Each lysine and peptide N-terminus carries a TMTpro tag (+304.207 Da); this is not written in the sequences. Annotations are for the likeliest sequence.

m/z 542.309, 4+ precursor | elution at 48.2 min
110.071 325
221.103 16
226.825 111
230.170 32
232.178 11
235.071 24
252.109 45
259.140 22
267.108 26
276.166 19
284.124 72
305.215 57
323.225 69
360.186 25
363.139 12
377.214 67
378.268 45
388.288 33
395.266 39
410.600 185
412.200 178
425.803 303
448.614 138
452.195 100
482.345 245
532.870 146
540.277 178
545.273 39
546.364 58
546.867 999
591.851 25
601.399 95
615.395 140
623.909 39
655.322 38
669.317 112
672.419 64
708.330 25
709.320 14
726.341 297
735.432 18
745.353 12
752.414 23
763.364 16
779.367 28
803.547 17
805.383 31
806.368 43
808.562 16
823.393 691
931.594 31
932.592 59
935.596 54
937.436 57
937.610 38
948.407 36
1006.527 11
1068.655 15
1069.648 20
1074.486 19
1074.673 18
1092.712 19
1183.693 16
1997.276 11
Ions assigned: 110.071 = imm H; 252.109 = internal-HN; 259.140 = y2-NH3; 267.108 = internal-EH; 276.166 = y2; 284.124 = internal-PGE; 305.215 = intact tag; 360.186 = y3-NH3; 377.214 = y3; 410.600 = b5+++; 412.200 = y7++; 425.803 = b2++; 448.614 = b6+++; 482.345 = b3++; 540.277 = y4; 546.867 = b4++; 615.395 = b5++; 669.317 = y5; 672.419 = b6++; 708.330 = y6-H2O; 709.320 = y6-NH3; 726.341 = y6; 805.383 = y7-H2O; 806.368 = y7-NH3; 823.393 = y7; 937.436 = y8; 1074.486 = y9
Candidate sequences:
* LKLEHNPGEYTTR: 0.99
Cleavages seen: 10 of 12
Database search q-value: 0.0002
Protein match: Transcription termination factor Rho (rho, Q6MRL2)
Species: Bdellovibrio bacteriovorus
Neutral mass: 2165.207 Da

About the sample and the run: The biological material was derived from Bdellovibrio bacteriovorus HD100. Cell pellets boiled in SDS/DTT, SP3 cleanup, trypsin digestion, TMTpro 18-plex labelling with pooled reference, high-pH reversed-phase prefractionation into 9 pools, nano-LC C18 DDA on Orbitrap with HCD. Sample details: strain: HD100 and K-12 MG1655; material: cell pellet; genotype: wild type; medium: Ca/HEPES buffer. Protease for the digest: trypsin. The data come from Orbitrap Fusion Lumos.